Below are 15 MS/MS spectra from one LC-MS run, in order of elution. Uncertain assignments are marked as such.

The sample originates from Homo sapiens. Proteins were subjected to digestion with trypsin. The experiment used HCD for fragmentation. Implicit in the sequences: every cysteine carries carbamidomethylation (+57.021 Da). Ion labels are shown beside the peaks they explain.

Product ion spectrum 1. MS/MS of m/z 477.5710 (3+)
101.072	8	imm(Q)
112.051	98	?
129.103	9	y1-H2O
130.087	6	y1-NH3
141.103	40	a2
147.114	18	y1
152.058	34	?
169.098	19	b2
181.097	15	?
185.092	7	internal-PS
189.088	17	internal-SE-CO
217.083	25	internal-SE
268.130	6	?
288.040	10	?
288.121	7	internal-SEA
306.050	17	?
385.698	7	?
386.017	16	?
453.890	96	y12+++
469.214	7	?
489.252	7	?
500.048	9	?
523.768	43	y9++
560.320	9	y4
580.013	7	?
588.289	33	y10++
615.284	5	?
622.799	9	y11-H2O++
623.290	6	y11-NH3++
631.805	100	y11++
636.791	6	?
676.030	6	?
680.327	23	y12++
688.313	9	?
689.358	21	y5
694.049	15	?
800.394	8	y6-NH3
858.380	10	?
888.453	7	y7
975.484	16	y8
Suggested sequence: APSEASAQEQREK
Est. probability: 99%
Could also be: none in contention

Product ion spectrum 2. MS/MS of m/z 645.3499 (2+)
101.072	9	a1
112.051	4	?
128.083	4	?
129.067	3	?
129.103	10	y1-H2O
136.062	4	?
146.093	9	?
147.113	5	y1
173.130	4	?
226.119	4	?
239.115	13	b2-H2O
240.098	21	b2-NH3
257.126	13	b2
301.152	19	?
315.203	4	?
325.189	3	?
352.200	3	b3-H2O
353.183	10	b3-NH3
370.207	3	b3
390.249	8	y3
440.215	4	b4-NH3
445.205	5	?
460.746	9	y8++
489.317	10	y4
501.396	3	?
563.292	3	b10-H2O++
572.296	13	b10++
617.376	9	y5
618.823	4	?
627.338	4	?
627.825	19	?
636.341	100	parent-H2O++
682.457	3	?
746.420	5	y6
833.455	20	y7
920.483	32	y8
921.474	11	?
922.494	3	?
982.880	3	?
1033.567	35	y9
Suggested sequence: QQLSSEQVSRK
Est. probability: 99%
Could also be: none in contention

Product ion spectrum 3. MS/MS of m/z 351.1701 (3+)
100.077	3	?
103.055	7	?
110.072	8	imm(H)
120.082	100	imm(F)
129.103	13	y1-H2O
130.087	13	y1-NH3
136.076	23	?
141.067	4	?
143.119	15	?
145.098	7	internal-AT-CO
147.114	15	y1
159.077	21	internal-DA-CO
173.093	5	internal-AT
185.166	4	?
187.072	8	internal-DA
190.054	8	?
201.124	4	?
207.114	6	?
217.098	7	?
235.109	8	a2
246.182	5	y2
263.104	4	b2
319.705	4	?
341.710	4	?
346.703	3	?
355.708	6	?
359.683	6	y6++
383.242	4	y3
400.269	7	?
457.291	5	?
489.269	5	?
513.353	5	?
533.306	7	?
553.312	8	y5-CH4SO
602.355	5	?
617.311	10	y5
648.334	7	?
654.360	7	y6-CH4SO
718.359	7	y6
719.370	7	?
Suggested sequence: FDATSM[Oxidation]HVK
Est. probability: 99%
Could also be: none in contention

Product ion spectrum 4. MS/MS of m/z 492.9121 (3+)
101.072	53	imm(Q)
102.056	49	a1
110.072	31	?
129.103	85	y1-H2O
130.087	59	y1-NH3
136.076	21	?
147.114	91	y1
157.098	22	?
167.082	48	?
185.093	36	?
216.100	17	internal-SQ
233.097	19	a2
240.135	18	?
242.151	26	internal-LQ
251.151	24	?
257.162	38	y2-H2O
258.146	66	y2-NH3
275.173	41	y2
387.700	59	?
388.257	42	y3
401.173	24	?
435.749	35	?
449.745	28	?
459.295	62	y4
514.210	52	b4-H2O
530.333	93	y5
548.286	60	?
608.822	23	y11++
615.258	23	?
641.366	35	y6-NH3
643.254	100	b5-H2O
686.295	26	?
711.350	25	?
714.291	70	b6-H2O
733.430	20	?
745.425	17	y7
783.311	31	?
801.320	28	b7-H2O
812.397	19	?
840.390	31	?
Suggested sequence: EMDREASQAALQK
Est. probability: 99%
Could also be: none in contention

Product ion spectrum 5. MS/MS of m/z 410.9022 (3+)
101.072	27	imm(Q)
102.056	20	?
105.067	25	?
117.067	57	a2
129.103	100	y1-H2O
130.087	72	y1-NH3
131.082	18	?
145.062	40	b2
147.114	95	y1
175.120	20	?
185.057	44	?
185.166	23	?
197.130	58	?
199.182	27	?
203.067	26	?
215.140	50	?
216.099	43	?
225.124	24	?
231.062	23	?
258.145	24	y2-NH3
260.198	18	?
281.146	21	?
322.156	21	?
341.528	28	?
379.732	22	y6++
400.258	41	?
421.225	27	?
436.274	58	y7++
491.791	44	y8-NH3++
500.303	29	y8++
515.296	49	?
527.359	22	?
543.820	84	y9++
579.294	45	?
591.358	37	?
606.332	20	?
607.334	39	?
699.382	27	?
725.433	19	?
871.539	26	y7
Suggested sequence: GSSQLVRDIQK
Est. probability: 99%
Could also be: none in contention

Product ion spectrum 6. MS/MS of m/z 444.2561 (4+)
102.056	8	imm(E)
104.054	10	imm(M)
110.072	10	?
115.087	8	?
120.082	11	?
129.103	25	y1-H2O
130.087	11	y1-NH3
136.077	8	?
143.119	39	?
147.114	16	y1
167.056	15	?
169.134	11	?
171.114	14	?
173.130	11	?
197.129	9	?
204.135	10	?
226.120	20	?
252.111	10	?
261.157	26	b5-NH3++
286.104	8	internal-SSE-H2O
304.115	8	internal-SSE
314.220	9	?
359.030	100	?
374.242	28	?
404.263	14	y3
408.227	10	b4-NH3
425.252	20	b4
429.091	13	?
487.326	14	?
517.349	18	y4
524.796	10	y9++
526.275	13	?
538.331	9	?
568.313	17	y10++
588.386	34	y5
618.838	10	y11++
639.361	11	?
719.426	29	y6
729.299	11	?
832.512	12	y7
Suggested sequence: KAPQLTSSELMAITRK
Est. probability: 99%
Could also be: none in contention

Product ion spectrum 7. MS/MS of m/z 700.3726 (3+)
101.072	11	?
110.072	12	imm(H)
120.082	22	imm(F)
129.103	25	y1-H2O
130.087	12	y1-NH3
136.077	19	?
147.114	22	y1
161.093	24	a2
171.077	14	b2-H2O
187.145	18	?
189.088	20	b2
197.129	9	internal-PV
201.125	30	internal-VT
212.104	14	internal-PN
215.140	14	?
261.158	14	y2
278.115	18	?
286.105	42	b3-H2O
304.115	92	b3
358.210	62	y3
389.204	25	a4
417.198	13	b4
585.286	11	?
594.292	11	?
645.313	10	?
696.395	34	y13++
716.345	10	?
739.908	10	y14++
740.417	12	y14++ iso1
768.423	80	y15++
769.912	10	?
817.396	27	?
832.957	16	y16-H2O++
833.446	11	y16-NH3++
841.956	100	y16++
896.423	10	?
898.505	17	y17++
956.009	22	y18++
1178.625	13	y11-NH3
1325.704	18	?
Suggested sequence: TSDIFGSPVTATSRLAHPNK
Est. probability: 90%
Could also be: none in contention

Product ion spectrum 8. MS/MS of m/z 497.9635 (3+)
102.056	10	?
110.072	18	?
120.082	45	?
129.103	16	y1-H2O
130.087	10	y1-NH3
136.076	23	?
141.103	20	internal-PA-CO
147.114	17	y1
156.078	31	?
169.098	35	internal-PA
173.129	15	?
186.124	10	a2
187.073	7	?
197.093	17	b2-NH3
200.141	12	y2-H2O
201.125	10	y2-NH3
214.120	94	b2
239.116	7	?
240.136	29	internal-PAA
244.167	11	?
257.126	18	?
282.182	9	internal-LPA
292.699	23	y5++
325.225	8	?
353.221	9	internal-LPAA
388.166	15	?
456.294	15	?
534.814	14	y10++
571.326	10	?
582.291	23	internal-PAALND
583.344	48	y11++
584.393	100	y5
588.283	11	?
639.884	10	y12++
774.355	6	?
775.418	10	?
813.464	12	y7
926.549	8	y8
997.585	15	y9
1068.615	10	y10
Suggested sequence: VNLPAALNDPRLAK
Est. probability: 99%
Could also be: none in contention

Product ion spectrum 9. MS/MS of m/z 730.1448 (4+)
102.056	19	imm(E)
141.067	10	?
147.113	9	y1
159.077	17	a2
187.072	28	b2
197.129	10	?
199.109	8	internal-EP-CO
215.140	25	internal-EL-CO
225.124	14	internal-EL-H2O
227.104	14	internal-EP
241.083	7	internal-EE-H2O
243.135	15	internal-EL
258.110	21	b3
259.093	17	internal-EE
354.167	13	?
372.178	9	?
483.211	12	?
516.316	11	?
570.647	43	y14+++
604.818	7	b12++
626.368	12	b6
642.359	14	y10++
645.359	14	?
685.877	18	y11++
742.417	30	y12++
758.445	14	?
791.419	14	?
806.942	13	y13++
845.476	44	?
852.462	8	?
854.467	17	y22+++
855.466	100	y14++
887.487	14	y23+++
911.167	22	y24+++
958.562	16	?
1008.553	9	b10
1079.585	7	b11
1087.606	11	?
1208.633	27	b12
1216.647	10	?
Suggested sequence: GEAVLRPGLDAEPELSPEEQRVLERK
Est. probability: 90%
Could also be: none in contention

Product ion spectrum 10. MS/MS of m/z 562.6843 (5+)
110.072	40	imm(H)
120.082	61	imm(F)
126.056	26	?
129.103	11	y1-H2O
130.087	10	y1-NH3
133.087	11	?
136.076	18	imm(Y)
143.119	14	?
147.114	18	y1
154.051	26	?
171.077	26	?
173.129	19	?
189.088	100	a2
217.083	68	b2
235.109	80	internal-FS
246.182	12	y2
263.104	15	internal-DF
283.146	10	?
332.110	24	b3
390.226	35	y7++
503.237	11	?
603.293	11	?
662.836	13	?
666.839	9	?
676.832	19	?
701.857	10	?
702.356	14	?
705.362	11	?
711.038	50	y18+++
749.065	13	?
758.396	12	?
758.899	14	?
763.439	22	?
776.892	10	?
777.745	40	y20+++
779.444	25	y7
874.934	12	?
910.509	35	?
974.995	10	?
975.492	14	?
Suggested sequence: SEDFSLPAYMDRRDHPLPEVAHVK
Est. probability: 90%
Could also be: none in contention

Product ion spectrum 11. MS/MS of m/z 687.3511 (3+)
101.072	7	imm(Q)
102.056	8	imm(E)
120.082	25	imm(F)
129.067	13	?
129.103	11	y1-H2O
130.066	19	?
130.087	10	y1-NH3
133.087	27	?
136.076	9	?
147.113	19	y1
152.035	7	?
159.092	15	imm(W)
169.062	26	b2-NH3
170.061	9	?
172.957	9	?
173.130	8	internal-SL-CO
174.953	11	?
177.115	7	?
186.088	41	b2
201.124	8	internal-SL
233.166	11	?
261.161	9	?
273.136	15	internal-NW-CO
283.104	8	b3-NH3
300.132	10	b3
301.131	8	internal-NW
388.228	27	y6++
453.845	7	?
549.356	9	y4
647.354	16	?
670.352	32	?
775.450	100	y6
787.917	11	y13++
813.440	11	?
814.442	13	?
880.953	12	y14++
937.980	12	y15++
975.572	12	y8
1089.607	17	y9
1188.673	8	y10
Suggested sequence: GQNWEEQVNSLPEVFRK
Est. probability: 99%
Could also be: none in contention

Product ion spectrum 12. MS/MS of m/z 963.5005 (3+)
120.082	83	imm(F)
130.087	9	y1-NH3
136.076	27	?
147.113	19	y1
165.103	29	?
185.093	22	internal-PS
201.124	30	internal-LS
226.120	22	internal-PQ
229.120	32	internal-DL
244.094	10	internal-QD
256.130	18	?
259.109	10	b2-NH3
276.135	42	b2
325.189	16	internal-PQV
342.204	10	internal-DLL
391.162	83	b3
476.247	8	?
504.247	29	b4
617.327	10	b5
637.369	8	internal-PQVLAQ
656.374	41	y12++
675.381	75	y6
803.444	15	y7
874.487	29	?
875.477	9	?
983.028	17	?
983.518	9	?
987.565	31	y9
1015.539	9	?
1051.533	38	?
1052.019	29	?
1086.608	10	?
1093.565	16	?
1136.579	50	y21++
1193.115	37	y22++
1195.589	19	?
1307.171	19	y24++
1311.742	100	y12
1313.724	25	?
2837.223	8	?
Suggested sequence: FQDLLSEENESTALPQVLAQPSTSRK
Est. probability: 90%
Could also be: none in contention

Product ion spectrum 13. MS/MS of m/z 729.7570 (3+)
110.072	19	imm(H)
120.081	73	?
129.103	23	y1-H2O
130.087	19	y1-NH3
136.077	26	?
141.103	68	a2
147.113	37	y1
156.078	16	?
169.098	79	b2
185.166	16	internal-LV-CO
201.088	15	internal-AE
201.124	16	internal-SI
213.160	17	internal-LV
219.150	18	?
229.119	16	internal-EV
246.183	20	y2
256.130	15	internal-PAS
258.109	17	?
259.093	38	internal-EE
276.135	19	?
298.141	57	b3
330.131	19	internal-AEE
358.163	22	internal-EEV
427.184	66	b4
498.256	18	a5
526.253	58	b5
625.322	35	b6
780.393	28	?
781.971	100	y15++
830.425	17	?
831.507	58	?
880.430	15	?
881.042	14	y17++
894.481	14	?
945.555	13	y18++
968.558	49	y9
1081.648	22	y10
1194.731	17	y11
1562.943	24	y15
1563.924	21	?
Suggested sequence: PAEEVVPASILLHSNIASLVK
Est. probability: 99%
Could also be: none in contention

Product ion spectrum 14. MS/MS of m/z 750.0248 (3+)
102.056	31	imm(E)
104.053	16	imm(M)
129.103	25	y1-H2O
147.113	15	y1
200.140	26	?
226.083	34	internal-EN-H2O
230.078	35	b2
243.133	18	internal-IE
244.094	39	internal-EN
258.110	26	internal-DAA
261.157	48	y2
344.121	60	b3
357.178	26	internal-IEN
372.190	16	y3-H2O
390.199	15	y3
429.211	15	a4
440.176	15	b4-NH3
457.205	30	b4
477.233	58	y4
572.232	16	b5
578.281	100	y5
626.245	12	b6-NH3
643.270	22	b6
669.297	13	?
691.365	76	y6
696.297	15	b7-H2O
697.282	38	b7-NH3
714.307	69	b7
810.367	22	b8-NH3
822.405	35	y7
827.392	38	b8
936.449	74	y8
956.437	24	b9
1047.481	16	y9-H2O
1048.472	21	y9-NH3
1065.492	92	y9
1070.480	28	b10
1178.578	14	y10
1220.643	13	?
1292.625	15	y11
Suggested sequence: N[Deamidated]NNIDAAIENIENMLTSENK
Est. probability: 50%
Could also be: NN[Deamidated]NIDAAIENIENMLTSENK (45%)
These differ only in where the modification sits.

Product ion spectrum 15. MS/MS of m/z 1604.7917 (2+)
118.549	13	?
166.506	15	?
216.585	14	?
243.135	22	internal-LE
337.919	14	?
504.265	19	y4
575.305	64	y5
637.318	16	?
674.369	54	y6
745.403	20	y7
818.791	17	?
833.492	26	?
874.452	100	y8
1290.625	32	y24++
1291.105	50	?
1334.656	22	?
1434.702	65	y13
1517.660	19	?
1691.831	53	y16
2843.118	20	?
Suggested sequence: GILEESPSEAEDFISGITQTMVEAVAEVEK
Est. probability: 90%
Could also be: none in contention